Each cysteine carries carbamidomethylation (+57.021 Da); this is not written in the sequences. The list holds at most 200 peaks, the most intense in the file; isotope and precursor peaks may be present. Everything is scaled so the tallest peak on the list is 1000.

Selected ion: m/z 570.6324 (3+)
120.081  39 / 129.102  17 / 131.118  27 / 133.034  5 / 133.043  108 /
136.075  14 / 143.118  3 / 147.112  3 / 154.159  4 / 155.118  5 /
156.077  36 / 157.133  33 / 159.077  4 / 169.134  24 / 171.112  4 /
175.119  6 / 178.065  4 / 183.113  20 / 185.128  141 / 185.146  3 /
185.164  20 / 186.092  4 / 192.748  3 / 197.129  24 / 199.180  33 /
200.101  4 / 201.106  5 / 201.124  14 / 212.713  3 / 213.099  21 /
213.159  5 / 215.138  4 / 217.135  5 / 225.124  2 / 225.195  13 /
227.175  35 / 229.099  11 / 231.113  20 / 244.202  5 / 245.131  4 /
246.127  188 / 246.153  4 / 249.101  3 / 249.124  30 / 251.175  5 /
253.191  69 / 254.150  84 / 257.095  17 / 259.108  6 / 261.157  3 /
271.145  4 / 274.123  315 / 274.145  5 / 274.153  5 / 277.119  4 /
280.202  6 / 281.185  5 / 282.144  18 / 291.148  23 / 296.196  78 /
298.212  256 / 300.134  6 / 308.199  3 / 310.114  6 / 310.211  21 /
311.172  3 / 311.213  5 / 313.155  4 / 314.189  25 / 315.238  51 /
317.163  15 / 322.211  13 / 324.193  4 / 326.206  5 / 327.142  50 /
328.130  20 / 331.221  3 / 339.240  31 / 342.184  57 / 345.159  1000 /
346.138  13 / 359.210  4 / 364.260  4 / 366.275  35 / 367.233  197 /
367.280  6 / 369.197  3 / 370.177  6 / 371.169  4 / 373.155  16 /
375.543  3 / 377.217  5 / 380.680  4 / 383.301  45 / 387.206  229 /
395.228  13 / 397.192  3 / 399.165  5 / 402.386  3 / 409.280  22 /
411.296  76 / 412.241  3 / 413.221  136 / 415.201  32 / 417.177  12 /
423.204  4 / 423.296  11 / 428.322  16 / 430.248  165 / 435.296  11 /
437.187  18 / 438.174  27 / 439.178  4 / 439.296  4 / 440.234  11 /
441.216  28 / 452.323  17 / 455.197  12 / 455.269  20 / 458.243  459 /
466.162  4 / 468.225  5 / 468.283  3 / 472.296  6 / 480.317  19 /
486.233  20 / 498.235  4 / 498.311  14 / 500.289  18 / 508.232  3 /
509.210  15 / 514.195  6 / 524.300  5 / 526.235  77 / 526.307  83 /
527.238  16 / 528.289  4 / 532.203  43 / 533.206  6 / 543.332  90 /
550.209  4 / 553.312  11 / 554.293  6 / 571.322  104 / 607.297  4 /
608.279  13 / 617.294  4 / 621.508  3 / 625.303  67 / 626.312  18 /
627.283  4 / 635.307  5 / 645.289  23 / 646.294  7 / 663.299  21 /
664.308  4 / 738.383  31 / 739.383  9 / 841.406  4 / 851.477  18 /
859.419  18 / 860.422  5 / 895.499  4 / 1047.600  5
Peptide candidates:
- EFSADIPVLIVAQNGH [90%]
Elemental formula: C77H120N20O24 | Theoretical neutral mass: 1708.8784 Da | Precursor mass error: -1.8 ppm | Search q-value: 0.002 | Precursor neutral mass: 1708.875 Da | Specificity: one end was not made by the enzyme | Order taken from the database: E1-F2, S3-D5, P7-V8
Peak identities:
| m/z | ion |
|---|---|
| 156.077 | y1 |
| 213.099 | y2 |
| 327.142 | y3 |
| 455.197 | y4 |
| 526.235 | y5 |
| 625.303 | y6 |
| 313.155 | y6(2+) |
| 738.383 | y7 |
| 851.477 | y8 |
| 1047.600 | y10 |
| 524.300 | y10(2+) |
| 277.119 | b2 |
| 550.209 | b5 |
| 663.299 | b6 |
| 859.419 | b8 |
| 310.114 | y3-17 |
| 437.187 | y4-18 |
| 438.174 | y4-17 |
| 509.210 | y5-17 |
| 608.279 | y6-17 |
| 259.108 | b2-18 |
| 346.138 | b3-18 |
| 417.177 | b4-18 |
| 532.203 | b5-18 |
| 645.289 | b6-18 |
| 841.406 | b8-18 |
| 249.124 | a2 |
| 635.307 | a6 |
| 120.081 | immonium F |
| 439.178 | y4-17 13C |
| 527.238 | y5 13C |
| 533.206 | b5-18 13C |
| 626.312 | y6 13C |
| 646.294 | b6-18 13C |
| 664.308 | b6 13C |
| 739.383 | y7 13C |
| 860.422 | b8 13C |

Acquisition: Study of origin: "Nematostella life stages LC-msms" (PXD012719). The biological source of the sample is Nematostella vectensis. Proteolytic enzyme: trypsin. These are HCD spectra acquired on Q Exactive.